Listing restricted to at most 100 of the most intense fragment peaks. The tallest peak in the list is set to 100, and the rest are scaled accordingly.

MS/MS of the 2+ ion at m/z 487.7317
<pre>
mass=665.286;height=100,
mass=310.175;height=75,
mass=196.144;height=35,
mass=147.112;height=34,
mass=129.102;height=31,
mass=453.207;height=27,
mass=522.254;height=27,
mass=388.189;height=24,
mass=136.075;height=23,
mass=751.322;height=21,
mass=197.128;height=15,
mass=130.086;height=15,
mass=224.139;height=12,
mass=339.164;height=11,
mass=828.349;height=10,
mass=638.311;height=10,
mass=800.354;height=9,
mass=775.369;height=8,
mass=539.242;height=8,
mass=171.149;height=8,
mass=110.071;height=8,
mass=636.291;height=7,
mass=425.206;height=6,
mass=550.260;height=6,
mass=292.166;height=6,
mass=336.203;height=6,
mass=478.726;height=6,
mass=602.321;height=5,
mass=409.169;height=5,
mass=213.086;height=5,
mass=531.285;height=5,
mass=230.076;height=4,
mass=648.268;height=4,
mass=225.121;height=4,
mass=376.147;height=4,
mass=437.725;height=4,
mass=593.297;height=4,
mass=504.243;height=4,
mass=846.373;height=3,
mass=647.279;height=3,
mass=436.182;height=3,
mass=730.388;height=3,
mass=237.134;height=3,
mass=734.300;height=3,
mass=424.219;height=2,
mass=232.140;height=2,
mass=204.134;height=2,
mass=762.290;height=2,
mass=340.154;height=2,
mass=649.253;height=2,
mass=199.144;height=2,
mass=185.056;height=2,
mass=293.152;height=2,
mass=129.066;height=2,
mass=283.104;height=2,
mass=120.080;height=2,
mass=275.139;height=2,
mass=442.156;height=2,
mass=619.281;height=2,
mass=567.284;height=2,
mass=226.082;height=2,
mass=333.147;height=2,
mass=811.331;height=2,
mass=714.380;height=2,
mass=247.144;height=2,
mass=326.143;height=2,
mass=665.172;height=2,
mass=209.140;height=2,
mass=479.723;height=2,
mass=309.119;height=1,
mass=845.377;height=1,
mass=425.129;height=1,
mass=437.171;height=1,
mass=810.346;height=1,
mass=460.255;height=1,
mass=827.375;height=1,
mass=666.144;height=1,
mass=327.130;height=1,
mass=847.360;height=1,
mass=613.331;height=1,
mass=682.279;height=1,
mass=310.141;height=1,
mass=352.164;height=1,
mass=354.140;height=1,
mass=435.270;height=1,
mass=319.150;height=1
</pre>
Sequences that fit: not identified
Precursor neutral mass: 973.449 Da

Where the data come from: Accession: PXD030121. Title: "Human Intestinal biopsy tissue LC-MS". Species sampled: Homo sapiens. Experimental condition: material: colon biopsy tissue; clinical group: severe ulcerative colitis; treatment: none (no infliximab history). The digestion used trypsin. MS/MS on Orbitrap Exploris 480, fragmentation by HCD.